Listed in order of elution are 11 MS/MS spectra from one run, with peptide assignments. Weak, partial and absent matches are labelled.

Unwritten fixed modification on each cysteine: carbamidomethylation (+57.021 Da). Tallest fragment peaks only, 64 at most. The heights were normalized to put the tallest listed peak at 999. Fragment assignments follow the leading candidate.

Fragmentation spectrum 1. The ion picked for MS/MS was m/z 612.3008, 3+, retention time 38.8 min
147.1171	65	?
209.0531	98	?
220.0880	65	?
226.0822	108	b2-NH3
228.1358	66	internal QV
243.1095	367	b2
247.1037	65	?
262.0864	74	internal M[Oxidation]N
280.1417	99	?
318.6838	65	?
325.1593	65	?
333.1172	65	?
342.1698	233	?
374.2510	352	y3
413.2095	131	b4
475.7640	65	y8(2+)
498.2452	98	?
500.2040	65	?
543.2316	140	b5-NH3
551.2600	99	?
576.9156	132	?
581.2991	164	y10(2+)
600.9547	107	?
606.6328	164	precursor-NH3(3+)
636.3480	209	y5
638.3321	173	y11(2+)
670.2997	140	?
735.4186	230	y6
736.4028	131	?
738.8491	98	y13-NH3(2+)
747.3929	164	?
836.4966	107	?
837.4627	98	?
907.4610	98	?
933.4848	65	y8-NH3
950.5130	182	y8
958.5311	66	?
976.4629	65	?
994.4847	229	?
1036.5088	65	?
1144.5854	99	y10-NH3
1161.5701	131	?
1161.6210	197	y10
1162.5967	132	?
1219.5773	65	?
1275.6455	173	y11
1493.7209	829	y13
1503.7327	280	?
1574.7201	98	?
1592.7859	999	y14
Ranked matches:
- NQVAM[Oxidation]NPNNTVFDAKR	near certain
Theoretical neutral mass: 1833.8792 Da | Bonds covered: 9 of 15 | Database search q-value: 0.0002 | Protein: Heat shock protein 70 (HSP70, B1NI98) | Taxon: Fasciola hepatica | Order not shown by the fragments: N1-Q2, P7-N8, N9-T10, F12-D13, A14-R16

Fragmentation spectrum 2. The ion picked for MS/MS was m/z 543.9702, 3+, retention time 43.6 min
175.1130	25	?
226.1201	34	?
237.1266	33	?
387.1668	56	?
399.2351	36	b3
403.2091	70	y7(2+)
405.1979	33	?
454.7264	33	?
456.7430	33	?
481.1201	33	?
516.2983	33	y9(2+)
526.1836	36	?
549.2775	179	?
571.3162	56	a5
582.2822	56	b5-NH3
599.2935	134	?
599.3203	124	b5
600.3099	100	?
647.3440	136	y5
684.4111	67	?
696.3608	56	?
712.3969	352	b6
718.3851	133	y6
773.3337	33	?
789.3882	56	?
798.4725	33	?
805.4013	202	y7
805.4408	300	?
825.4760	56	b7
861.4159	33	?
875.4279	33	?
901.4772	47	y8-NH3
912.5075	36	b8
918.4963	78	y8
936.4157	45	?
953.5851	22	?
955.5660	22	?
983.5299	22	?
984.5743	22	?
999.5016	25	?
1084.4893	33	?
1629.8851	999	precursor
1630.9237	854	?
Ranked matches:
- REIAELISANKTER	very likely
Theoretical neutral mass: 1628.8846 Da | Bonds covered: 6 of 13 | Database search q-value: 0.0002 | Protein: IST1 homolog (D915_006997, A0A4E0RWL4) | Taxon: Fasciola hepatica | Order not shown by the fragments: R1-I3, A4-E5, N10-R14

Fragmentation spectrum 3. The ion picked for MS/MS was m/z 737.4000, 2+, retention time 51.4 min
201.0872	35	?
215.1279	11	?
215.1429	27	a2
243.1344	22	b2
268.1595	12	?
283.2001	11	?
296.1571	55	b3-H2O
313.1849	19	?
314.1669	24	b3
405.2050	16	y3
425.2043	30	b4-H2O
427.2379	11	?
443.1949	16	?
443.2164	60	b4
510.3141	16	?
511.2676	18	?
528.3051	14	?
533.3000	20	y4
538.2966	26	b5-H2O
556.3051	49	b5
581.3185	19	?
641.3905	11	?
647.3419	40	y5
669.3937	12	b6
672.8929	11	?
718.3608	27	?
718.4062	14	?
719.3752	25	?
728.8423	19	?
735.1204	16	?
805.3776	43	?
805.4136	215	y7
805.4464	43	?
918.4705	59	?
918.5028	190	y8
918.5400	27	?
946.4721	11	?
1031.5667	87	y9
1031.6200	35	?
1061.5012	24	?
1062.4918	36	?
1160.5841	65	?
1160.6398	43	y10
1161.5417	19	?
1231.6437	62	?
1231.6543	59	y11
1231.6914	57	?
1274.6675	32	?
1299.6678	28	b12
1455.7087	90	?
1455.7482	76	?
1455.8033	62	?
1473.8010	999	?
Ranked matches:
- EIAELISANKTER	near certain
Theoretical neutral mass: 1472.7835 Da | Bonds covered: 9 of 12 | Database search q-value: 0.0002 | Protein: IST1 homolog (D915_006997, A0A4E0RWL4) | Taxon: Fasciola hepatica | Order not shown by the fragments: E1-I2, S7-A8, T11-E12

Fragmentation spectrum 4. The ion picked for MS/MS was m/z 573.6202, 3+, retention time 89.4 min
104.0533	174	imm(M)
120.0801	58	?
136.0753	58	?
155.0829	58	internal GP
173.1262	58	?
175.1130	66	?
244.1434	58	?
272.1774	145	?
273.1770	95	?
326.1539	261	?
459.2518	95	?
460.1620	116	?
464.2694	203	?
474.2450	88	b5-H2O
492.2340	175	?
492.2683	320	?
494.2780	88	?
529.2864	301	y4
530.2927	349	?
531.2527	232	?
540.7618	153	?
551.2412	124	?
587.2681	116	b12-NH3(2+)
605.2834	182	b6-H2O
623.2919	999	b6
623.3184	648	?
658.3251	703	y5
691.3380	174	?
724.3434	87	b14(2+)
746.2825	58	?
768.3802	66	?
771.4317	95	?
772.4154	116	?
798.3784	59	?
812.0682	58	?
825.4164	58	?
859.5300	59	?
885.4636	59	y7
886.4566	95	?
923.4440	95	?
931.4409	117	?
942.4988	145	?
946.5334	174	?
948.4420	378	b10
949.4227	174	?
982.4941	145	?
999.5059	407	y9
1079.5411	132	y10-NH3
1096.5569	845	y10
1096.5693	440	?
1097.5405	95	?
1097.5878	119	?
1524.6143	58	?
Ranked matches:
- HGPSLMPGGNLEAWPR	very likely
Theoretical neutral mass: 1717.8359 Da | Bonds covered: 7 of 15 | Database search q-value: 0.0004 | Protein: 6-phosphogluconate dehydrogenase, decarboxylating (D915_006097, A0A4E0R825) | Taxon: Fasciola hepatica | Order not shown by the fragments: H1-M6, A13-W14, P15-R16

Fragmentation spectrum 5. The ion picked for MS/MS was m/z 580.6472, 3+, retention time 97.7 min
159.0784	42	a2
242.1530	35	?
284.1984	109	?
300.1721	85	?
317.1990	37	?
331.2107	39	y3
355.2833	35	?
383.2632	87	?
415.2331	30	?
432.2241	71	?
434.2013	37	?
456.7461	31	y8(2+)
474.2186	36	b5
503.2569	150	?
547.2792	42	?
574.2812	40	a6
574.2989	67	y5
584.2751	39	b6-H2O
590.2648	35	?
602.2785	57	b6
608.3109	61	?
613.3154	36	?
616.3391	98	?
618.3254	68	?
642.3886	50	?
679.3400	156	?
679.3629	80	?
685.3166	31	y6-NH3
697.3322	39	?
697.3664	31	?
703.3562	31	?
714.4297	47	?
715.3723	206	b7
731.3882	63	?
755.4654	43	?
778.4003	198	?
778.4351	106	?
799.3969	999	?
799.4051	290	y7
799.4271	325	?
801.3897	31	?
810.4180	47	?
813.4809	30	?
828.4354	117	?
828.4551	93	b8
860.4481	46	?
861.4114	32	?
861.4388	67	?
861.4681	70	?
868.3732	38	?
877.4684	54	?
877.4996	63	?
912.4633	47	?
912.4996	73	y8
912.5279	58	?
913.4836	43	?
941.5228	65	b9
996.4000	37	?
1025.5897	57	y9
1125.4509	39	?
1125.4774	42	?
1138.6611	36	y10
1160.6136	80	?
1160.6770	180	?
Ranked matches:
- DASSLQIIIPQNEVGR	very likely
Theoretical neutral mass: 1738.9214 Da | Bonds covered: 7 of 15 | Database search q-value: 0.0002 | Protein: Rab GDP dissociation inhibitor (D915_001249, A0A4E0RG70) | Taxon: Fasciola hepatica | Order not shown by the fragments: D1-L5, P10-Q11, N12-E13, V14-R16

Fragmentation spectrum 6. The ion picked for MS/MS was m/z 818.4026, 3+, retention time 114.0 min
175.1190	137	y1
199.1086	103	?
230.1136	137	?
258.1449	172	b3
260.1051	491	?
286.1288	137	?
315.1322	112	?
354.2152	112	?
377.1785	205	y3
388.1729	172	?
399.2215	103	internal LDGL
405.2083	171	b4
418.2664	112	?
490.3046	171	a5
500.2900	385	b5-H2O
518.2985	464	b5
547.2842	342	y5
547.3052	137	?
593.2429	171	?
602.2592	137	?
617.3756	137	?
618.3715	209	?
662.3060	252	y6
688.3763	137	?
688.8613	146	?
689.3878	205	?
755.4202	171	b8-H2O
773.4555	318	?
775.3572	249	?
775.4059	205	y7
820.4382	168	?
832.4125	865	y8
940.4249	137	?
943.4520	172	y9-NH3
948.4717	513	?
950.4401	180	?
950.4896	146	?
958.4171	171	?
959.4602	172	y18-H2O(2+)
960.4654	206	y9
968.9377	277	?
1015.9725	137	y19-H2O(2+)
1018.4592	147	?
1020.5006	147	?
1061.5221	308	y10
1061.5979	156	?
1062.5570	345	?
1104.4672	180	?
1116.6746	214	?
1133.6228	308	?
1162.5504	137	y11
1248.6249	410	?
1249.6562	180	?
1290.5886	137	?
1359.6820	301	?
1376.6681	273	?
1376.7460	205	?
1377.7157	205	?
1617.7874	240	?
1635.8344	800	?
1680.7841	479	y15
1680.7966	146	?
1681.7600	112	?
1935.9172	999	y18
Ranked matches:
- GTVFLPGTPEEYTTQGLDGLSDR	near certain
Theoretical neutral mass: 2452.1758 Da | Bonds covered: 13 of 22 | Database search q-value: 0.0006 | Protein: Fructose-bisphosphate aldolase (D915_004403, A0A4E0RDG5) | Taxon: Fasciola hepatica | Order not shown by the fragments: G1-V3, P6-T8, P9-Y12, G19-L20, S21-D22

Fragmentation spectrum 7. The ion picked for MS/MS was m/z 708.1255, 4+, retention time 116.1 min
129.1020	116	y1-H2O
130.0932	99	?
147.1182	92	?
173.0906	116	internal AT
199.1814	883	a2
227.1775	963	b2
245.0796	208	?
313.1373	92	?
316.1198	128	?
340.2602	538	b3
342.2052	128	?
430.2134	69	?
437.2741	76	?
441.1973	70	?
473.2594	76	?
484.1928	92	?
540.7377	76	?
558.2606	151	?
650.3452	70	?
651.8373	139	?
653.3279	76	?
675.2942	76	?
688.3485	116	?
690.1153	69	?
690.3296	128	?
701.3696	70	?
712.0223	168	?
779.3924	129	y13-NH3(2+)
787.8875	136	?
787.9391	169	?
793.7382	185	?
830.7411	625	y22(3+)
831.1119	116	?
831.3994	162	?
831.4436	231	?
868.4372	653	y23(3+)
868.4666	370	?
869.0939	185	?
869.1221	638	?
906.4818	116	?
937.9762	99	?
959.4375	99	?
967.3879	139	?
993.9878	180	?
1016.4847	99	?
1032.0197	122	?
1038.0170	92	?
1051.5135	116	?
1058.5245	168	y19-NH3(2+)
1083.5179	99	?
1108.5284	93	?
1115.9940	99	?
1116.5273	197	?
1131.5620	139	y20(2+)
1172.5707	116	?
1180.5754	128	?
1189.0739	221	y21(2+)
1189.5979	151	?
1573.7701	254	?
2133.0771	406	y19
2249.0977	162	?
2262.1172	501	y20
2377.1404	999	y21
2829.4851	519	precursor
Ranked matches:
- LLLLDEATSALDTRSEREVQEALEK	toss-up

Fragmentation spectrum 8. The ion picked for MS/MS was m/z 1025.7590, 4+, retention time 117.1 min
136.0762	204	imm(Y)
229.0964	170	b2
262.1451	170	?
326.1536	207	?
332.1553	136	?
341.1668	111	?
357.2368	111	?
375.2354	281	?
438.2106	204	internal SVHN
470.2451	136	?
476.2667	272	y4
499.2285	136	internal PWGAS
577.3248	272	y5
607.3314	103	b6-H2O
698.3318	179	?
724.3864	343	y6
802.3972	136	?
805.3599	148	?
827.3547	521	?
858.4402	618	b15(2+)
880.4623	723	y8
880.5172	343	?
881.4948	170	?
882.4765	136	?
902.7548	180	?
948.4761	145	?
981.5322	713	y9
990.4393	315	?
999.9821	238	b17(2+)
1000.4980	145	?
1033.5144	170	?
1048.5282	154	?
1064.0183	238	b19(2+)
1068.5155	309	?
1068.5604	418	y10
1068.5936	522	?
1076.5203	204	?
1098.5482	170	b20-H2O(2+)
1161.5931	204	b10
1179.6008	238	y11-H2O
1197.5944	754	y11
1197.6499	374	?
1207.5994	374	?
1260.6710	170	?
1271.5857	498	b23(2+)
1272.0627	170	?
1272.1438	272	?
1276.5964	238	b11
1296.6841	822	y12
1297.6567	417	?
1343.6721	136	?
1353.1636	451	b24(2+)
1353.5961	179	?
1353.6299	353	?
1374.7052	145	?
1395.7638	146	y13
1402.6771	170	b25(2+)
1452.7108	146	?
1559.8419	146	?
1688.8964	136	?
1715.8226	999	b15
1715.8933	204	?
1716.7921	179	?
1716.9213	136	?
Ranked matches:
- NNPISVHNERDPTQIPWGASQAEYVVESTGVFTTIDK	very likely
Theoretical neutral mass: 4098.9923 Da | Bonds covered: 16 of 36 | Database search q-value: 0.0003 | Protein: Glyceraldehyde-3-phosphate dehydrogenase (D915_008934, A0A2H1BWY6) | Taxon: Fasciola hepatica | Order not shown by the fragments: P3-R10, P12-I15, P16-W17, G18-A19, S20-E23, G30-V31, T34-K37

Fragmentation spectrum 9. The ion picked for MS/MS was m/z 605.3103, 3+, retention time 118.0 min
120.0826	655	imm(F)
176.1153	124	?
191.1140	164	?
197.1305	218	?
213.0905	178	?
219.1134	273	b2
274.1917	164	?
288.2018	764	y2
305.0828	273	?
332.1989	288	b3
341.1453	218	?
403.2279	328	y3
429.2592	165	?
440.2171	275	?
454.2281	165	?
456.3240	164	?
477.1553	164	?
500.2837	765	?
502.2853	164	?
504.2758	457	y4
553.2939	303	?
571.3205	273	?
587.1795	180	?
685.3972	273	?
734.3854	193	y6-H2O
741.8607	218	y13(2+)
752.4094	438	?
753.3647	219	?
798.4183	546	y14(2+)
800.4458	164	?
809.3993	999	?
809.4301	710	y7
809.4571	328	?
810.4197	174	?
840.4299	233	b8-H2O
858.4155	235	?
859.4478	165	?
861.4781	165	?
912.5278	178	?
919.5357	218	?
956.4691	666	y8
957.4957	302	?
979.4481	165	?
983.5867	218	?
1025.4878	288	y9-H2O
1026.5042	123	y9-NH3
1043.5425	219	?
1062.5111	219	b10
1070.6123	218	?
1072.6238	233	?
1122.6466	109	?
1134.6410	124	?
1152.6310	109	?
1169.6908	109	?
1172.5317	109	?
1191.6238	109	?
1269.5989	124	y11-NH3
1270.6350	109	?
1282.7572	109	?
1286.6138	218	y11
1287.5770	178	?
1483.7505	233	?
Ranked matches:
- AFLPVNESFGFTTDLR	near certain
Theoretical neutral mass: 1812.9046 Da | Bonds covered: 9 of 15 | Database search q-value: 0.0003 | Protein: Elongation FacTor (D915_007516, A0A2H1C1M1) | Taxon: Fasciola hepatica | Order not shown by the fragments: A1-F2, P4-V5, N6-S8, F11-T12, L15-R16

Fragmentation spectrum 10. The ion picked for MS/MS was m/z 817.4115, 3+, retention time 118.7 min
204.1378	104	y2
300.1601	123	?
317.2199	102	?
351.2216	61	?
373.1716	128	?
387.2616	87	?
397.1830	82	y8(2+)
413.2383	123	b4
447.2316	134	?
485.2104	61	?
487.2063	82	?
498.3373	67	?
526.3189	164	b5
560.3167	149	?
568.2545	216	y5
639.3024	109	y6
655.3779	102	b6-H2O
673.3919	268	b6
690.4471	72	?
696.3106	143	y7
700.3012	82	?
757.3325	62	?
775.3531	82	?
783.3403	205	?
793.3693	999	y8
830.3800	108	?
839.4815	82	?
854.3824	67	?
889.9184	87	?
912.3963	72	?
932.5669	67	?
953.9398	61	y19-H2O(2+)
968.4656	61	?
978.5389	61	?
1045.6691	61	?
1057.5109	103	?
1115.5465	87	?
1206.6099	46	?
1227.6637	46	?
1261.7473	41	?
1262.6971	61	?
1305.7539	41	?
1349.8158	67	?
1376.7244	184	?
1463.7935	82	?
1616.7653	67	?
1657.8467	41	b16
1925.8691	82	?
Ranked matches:
- ILDALFPCVQGGTTAIPGAFGCGK	very likely
Theoretical neutral mass: 2449.2134 Da | Bonds covered: 8 of 23 | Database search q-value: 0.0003 | Protein: H(+)-transporting two-sector ATPase (D915_009961, A0A4E0QXN5) | Taxon: Fasciola hepatica | Order not shown by the fragments: I1-A4, P7-I16, F20-C22, G23-K24

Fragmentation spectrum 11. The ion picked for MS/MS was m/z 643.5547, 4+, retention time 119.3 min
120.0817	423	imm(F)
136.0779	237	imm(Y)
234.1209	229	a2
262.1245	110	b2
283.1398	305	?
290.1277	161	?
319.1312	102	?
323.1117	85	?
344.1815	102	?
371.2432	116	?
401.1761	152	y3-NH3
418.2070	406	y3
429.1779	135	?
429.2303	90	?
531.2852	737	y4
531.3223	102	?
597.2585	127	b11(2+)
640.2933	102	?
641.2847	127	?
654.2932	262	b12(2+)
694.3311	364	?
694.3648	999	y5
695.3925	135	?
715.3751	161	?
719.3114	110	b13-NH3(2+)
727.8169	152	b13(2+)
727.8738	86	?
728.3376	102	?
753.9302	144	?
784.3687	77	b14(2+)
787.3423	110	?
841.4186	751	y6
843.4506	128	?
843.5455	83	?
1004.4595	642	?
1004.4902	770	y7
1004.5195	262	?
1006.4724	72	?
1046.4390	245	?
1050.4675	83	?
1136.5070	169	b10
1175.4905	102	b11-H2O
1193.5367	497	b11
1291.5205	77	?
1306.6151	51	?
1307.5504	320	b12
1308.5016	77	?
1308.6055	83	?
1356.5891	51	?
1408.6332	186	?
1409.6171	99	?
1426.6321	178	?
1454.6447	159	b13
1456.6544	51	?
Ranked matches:
- NFGSYVTHETGNFIYFYLQDR	very likely
Theoretical neutral mass: 2570.1866 Da | Bonds covered: 10 of 20 | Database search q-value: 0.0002 | Order not shown by the fragments: N1-F2, G3-T10, Q19-R21

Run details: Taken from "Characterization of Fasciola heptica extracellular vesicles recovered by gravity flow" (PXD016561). Taxonomy: Fasciola hepatica. The study characterises the protein cargo of extracellular vesicles released in vitro by adult Fasciola hepatica and isolated by a gravity flow dialysis method, comparing it with vesicles from differential centrifugation, and tests their immunomodulatory effects on murine dendritic cells. The deposited data are a shotgun proteomics identification of the gravity-flow vesicles. The sample: material: extracellular vesicles from excretory-secretory products; time: adult stage, 5 h culture; extract: gravity flow dialysis isolation. The protein sample was treated with trypsin for digestion.